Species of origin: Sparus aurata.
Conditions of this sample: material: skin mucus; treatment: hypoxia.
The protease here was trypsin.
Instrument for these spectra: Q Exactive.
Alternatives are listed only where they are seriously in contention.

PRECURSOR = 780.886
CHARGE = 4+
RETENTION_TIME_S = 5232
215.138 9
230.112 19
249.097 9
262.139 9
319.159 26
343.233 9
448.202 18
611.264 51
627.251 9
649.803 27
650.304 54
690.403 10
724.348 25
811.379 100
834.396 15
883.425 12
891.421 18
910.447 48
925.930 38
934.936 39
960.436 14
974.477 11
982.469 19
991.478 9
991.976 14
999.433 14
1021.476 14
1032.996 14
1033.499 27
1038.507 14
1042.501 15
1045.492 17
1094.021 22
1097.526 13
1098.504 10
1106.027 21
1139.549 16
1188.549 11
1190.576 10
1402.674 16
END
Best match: ATTEDRNTALDTLHQNSITQVSIYEGDK
Reliability: high
PTMs: none | Matched intensity: 74% | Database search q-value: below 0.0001 | Source protein: Actin-related protein 2/3 complex subunit (ARPC1B, A0A671U188) | Observed mass: 3119.515 Da | Order not fixed by the main ion series: A1-A9, L10-D11, T12-L13, H14-Q15, D27-K28
Peaks accounted for: y2 at 262.139 | y3 at 319.159 | y4 at 448.202 | y5 at 611.264 | y6 at 724.348 | y7 at 811.379 | y8 at 910.447 | y9 at 1038.507 | y10 at 1139.549 | b9 at 960.436 | b11 at 1188.549 | b13 at 1402.674 | b15^2+ at 834.396 | b16^2+ at 891.421 | b17^2+ at 934.936 | b18^2+ at 991.478 | b20^2+ at 1106.027 | y9-NH3 at 1021.476 | b17-H2O^2+ at 925.930 | b18-H2O^2+ at 982.469 | b19-H2O^2+ at 1032.996 | b20-NH3^2+ at 1097.526 | b22-NH3^2+ at 1190.576 | internal TL at 215.138 | internal TQ at 230.112 | b18^2+ M+1 at 991.976 | b19-H2O^2+ M+1 at 1033.499